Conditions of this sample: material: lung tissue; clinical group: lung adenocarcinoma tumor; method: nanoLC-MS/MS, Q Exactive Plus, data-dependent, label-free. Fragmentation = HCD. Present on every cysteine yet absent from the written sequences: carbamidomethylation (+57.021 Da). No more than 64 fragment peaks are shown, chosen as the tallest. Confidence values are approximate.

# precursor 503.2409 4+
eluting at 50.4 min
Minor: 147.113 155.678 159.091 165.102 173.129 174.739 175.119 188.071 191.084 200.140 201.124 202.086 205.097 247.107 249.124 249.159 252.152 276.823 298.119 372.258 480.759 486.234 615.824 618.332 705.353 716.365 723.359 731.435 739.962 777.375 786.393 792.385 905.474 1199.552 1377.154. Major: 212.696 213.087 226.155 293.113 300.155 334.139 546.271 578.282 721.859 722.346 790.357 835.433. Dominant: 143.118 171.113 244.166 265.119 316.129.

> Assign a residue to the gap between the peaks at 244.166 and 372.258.
Here the gap is 128.092, a match for lysine (K) with its residue mass of 128.095.

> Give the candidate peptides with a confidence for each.
YEFQYRPSFSSDMKPK
P(correct): 99%

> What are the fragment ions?
  147.113 y1
  244.166 y2
  372.258 y3
  252.152 y4²⁺
  618.332 y5
  705.353 y6
  792.385 y7
  721.859 y12²⁺
  293.113 b2
  226.155 y2-H2O
  777.375 y13-NH3²⁺
  265.119 a2

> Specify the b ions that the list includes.
b2.

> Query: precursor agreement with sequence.
Theoretical m/z = 503.2411, thus error = -0.4 ppm.